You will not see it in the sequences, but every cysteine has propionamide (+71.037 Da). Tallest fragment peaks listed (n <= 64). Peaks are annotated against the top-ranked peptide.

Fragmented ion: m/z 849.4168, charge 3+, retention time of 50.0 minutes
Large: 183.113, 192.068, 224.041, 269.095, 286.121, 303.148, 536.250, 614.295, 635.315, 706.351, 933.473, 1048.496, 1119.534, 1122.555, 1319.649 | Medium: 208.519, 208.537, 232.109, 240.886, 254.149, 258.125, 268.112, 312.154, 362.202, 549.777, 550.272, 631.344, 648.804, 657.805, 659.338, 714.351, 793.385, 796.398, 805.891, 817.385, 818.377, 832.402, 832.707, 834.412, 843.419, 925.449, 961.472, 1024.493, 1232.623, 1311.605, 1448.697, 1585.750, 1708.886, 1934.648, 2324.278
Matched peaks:
ion	m/z
y(3)	362.202
y(4)	536.250
y(5)	635.315
y(6)	706.351
y(7)	834.412
y(8)	933.473
y(9)	1048.496
y(10)	1119.534
y(11)	1232.623
y(12)	1319.649
y(13)	1448.697
y(14)	1585.750
y(14)++	793.385
y(18)++	1024.493
y(20)++	1122.555
b(2)	303.148
b(5)	614.295
b(8)	961.472
b(9)++	549.777
b(11)++	657.805
b(12)++	714.351
y(7)-NH3	817.385
b(2)-NH3	286.121
b(11)-H2O++	648.804
p-H2O+++	843.419
internal PVN[Deamidated]	312.154
internal PVN[Deamidated]TFV	659.338
Interpretation: CKPVN[Deamidated]TFVHESLADVQAVCSQK
Chance of being right: 0.95
Not ruled out: none close
Modifications: deamidation on N5; Chemical formula: C109H176N30O36S2; Theoretical neutral mass: 2545.2305 Da; Error: -0.8 ppm; Bond coverage: 15 of 21; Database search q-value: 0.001; Source protein: Ribonuclease pancreatic (RNASE1, P61823); Order taken from the database: C1-K2, P3-V4, T6-V8, S20-K22

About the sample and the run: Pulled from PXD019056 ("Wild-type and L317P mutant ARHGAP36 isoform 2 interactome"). Species: Mus musculus. Sample details: strain: NIH-3T3; material: fibroblast cells; treatment: retroviral transduction of ARHGAP36-LAP; time: 24 hours after transduction; medium: DMEM with 10% calf serum; extract: LAP tandem affinity purification (anti-GFP and S-protein beads), on-bead digest. Digestion enzyme: trypsin.